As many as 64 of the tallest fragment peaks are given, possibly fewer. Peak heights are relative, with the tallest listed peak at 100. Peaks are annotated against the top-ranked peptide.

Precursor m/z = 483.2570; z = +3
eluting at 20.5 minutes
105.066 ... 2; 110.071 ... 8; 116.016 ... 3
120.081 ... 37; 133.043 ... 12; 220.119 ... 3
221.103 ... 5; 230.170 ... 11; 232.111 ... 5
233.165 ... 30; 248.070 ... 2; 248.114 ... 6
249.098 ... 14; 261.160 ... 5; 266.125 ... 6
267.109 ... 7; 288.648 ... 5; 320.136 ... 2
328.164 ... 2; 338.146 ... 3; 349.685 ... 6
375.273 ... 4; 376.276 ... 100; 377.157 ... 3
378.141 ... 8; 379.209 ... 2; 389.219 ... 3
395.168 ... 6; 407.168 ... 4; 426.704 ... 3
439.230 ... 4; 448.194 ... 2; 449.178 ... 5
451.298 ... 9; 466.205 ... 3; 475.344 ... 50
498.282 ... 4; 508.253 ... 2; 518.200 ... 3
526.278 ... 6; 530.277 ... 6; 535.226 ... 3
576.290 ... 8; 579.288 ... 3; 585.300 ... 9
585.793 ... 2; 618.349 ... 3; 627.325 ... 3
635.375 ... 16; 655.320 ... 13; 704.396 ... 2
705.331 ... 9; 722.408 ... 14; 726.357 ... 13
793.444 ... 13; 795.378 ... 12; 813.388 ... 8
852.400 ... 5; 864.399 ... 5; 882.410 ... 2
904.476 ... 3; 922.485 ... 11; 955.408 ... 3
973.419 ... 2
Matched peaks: 110.071 (imm H) | 120.081 (imm F) | 133.043 (imm C(cam)) | 230.170 (whole tag) | 233.165 (a2) | 248.070 (int. SC[+57.0215]) | 249.098 (int. HE-H2O) | 261.160 (b2) | 266.125 (int. QH) | 267.109 (int. HE) | 320.136 (int. HEA-H2O) | 328.164 (b5++) | 338.146 (int. HEA) | 376.276 (y1) | 377.157 (int. QHE-H2O) | 379.209 (int. IQH) | 389.219 (b3) | 395.168 (int. QHE) | 466.205 (int. QHEA) | 475.344 (y2) | 498.282 (a4) | 508.253 (int. IQHE) | 526.278 (b4) | 530.277 (y7++) | 585.300 (y8-H2O++) | 585.793 (y8-NH3++) | 618.349 (y3-NH3) | 627.325 (a5) | 635.375 (y3) | 655.320 (b5) | 704.396 (y4-H2O) | 722.408 (y4) | 726.357 (b6) | 793.444 (y5) | 795.378 (b7-H2O) | 813.388 (b7) | 904.476 (y6-H2O) | 922.485 (y6) | 955.408 (b8-H2O) | 973.419 (b8)
Candidate sequences:
1. FIQHEASC[+57.0215]VK[+229.1629]	almost certain
Mods: carbamidomethylation on C8 and a TMT 6/10/11-plex tag on K10
Formula: C61[13C]4H103N16[15N]O18S
Explained intensity: 80%
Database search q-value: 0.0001
Neutral mass: 1446.749 Da

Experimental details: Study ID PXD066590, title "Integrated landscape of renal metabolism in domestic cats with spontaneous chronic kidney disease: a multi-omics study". Sample: Felis catus. Peptides were produced with trypsin as the protease. The instrument used was Orbitrap Fusion Lumos.